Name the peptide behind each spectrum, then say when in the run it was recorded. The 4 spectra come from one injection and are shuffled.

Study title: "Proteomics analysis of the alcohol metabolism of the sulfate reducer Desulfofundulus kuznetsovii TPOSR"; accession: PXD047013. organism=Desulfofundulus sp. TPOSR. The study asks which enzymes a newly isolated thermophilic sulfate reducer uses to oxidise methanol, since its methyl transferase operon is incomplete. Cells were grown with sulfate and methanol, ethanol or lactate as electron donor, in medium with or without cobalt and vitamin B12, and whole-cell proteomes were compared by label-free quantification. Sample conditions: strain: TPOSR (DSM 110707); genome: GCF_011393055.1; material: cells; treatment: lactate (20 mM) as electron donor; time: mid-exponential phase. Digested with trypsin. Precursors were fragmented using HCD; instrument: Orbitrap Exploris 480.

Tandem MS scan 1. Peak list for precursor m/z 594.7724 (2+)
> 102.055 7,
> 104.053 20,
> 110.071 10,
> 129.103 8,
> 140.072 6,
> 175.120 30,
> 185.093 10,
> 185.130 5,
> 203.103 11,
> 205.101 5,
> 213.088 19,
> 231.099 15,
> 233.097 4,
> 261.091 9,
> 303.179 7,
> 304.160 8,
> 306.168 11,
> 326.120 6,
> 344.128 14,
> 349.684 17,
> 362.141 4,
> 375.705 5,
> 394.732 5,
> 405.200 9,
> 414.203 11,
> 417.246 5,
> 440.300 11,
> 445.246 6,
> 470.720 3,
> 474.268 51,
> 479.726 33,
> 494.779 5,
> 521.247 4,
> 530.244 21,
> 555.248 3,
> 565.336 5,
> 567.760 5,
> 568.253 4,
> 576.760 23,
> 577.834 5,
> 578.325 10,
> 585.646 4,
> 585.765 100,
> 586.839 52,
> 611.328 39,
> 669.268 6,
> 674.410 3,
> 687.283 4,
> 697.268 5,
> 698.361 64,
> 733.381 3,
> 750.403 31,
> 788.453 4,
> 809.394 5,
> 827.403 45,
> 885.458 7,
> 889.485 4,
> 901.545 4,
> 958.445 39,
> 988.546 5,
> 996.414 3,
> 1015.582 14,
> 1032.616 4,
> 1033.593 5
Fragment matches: 175.120: y1 | 304.160: y2 | 417.246: y3 | 474.268: y4 | 611.328: y5 | 306.168: y5²⁺ | 698.361: y6 | 349.684: y6²⁺ | 827.403: y7 | 414.203: y7²⁺ | 958.445: y8 | 479.726: y8²⁺ | 530.244: y9²⁺ | 231.099: b2 | 362.141: b3 | 809.394: y7-H2O | 405.200: y7-H2O²⁺ | 470.720: y8-H2O²⁺ | 521.247: y9-H2O²⁺ | 213.088: b2-H2O | 344.128: b3-H2O | 697.268: b6-H2O | 996.414: b9-H2O | 102.055: a1 | 203.103: a2 | 585.765: precursor-H2O²⁺ | 205.101: int(TM-CO) | 233.097: int(TM) | 261.091: int(ME) | 104.053: imm(M) | 110.071: imm(H)
Hits:
1. ETMESHGIER (near certain)
tR = 10.1 min

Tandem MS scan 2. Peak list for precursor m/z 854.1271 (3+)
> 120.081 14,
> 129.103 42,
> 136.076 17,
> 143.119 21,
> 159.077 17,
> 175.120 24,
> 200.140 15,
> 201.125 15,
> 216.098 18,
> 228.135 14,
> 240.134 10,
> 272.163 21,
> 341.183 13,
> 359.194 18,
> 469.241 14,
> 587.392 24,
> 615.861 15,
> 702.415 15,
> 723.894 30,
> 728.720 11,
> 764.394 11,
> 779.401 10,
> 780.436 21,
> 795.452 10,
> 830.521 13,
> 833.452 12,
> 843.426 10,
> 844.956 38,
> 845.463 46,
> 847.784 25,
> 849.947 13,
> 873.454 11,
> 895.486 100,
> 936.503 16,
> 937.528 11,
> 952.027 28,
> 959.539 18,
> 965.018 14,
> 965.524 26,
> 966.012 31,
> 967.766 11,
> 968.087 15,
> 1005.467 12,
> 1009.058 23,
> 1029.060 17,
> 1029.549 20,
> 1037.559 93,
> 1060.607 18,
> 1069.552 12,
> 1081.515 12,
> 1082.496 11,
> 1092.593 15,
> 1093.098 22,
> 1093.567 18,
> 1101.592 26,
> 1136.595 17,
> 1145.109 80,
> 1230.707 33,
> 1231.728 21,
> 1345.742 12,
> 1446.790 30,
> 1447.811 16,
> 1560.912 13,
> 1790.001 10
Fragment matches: 175.120: y1 | 587.392: y5 | 702.415: y6 | 830.521: y7 | 1060.607: y9 | 1230.707: y11 | 615.861: y11²⁺ | 1345.742: y12 | 1446.790: y13 | 723.894: y13²⁺ | 780.436: y14²⁺ | 844.956: y15²⁺ | 895.486: y16²⁺ | 952.027: y17²⁺ | 1009.058: y18²⁺ | 1037.559: y19²⁺ | 1101.592: y20²⁺ | 1145.109: y21²⁺ | 159.077: b2 | 272.163: b3 | 359.194: b4 | 1093.567: b21²⁺ | 1029.060: y19-NH3²⁺ | 1092.593: y20-H2O²⁺ | 1136.595: y21-NH3²⁺ | 341.183: b4-H2O | 469.241: b5-H2O | 200.140: int(NI-CO) | 201.125: int(IS) | 216.098: int(SQ) | 228.135: int(NI) | 845.463: y15²⁺+i | 1093.098: y20-H2O²⁺+i
Hits:
1. TGISQGNITEITDGLTEKDLVVTR (near certain)
tR = 35.0 min

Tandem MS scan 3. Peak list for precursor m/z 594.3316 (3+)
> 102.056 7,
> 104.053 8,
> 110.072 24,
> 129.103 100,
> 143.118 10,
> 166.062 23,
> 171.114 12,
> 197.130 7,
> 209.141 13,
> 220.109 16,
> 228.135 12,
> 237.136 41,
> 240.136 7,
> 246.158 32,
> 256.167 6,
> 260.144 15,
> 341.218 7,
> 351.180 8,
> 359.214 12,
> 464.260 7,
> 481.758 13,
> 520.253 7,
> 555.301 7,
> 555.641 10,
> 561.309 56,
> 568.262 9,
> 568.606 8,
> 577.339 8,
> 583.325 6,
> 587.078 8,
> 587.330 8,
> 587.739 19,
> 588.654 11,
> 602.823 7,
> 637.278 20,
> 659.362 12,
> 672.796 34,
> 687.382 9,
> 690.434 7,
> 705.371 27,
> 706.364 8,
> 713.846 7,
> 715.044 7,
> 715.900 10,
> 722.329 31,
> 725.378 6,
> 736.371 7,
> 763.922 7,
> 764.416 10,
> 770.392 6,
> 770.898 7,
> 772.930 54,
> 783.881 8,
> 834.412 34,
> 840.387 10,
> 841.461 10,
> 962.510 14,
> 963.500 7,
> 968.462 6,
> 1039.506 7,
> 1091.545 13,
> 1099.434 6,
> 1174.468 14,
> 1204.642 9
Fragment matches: 705.371: y5 | 834.412: y6 | 962.510: y7 | 481.758: y7²⁺ | 1091.545: y8 | 1204.642: y9 | 602.823: y9²⁺ | 659.362: y10²⁺ | 715.900: y11²⁺ | 772.930: y12²⁺ | 841.461: y13²⁺ | 561.309: y13³⁺ | 237.136: b2 | 351.180: b3 | 464.260: b4 | 577.339: b5 | 690.434: b6 | 129.103: y1-H2O | 763.922: y12-H2O²⁺ | 764.416: y12-NH3²⁺ | 209.141: a2 | 588.654: precursor-NH3³⁺ | 341.218: int(NLL) | 102.056: imm(E) | 110.072: imm(H)
Hits:
1. VHNLLLEKESWREK (near certain)
tR = 18.6 min

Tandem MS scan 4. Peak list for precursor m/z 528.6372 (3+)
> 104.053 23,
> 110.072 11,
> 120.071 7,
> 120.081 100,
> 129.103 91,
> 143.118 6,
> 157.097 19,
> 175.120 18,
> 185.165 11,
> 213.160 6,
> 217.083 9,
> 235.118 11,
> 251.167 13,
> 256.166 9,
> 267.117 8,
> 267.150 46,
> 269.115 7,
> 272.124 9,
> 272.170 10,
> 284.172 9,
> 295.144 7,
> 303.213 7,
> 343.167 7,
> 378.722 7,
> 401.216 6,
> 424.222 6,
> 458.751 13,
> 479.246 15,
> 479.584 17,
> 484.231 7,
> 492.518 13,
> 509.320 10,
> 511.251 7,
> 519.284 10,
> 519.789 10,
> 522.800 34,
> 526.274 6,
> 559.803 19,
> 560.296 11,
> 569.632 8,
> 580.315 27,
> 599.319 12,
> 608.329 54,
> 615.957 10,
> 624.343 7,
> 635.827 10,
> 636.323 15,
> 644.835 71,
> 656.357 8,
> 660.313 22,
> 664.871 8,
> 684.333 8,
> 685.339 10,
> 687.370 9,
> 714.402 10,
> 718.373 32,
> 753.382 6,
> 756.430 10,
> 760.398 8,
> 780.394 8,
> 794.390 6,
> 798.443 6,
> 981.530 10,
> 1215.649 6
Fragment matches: 284.172: y2 | 509.320: y4 | 981.530: y8 | 559.803: y9²⁺ | 1215.649: y10 | 608.329: y10²⁺ | 664.871: y11²⁺ | 714.402: y12²⁺ | 157.097: b2 | 256.166: b3 | 599.319: y10-H2O²⁺ | 656.357: y11-NH3²⁺ | 129.103: a2 | 110.072: imm(H)
Hits:
1. GVVLPHEETLPKHK (near certain)
tR = 14.0 min